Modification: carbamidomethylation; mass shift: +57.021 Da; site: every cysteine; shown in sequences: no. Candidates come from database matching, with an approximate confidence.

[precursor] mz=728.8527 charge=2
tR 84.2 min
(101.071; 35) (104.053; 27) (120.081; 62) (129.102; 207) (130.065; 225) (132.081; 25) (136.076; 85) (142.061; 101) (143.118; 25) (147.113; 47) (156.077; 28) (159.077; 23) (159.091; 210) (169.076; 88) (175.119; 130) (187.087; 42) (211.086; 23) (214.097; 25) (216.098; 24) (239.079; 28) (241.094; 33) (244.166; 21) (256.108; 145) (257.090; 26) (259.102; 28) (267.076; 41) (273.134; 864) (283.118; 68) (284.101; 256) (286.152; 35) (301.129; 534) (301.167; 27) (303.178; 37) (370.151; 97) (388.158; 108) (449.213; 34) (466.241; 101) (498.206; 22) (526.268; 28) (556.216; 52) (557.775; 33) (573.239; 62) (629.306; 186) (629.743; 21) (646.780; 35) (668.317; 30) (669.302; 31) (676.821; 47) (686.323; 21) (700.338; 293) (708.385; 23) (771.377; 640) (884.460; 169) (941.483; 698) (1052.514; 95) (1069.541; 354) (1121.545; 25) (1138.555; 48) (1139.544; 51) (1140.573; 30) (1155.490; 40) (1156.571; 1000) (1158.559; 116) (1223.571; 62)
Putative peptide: NWSQGIAAYYQR - confident, 99%
Chemical formula: C66H93N19O19 | Precursor error: +0.9 ppm | Bond coverage: 10 of 11 | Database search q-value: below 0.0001 | Protein match: NADPH-FMN oxidoreductase (Nitroreductase) (BATR1942_20640, A0ABM5M4F0) | Residues: 218-229 | Protein's organism: Bacillus atrophaeus | Observed mass: 1455.691 Da | Order not fixed by the main ion series: N1-W2
Ions assigned:
(101.071; 35)[immonium Q] (104.053; 27)[unassigned] (120.081; 62)[unassigned] (129.102; 207)[unassigned] (130.065; 225)[unassigned] (132.081; 25)[unassigned] (136.076; 85)[immonium Y] (142.061; 101)[unassigned] (143.118; 25)[unassigned] (147.113; 47)[unassigned] (156.077; 28)[unassigned] (159.077; 23)[unassigned] (159.091; 210)[immonium W] (169.076; 88)[unassigned] (175.119; 130)[y1] (187.087; 42)[unassigned] (211.086; 23)[unassigned] (214.097; 25)[unassigned] (216.098; 24)[int SQ] (239.079; 28)[unassigned] (241.094; 33)[unassigned] (244.166; 21)[unassigned] (256.108; 145)[unassigned] (257.090; 26)[unassigned] (259.102; 28)[unassigned] (267.076; 41)[unassigned] (273.134; 864)[a2] (283.118; 68)[b2-H2O] (284.101; 256)[b2-NH3] (286.152; 35)[y2-NH3] (301.129; 534)[b2] (301.167; 27)[unassigned] (303.178; 37)[y2] (370.151; 97)[b3-H2O] (388.158; 108)[b3] (449.213; 34)[y3-NH3] (466.241; 101)[y3] (498.206; 22)[b4-H2O] (526.268; 28)[unassigned] (556.216; 52)[b5-NH3] (557.775; 33)[unassigned] (573.239; 62)[b5] (629.306; 186)[y4] (629.743; 21)[unassigned] (646.780; 35)[unassigned] (668.317; 30)[b6-H2O] (669.302; 31)[b6-NH3] (676.821; 47)[unassigned] (686.323; 21)[b6] (700.338; 293)[y5] (708.385; 23)[unassigned] (771.377; 640)[y6] (884.460; 169)[y7] (941.483; 698)[y8] (1052.514; 95)[y9-NH3] (1069.541; 354)[y9] (1121.545; 25)[unassigned] (1138.555; 48)[y10-H2O] (1139.544; 51)[y10-NH3] (1140.573; 30)[unassigned] (1155.490; 40)[unassigned] (1156.571; 1000)[y10] (1158.559; 116)[unassigned] (1223.571; 62)[unassigned]

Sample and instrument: Sample organism: Bacillus atrophaeus ATCC 9372. Proteins were subjected to digestion with trypsin. Mass spectrometer: Q Exactive HF.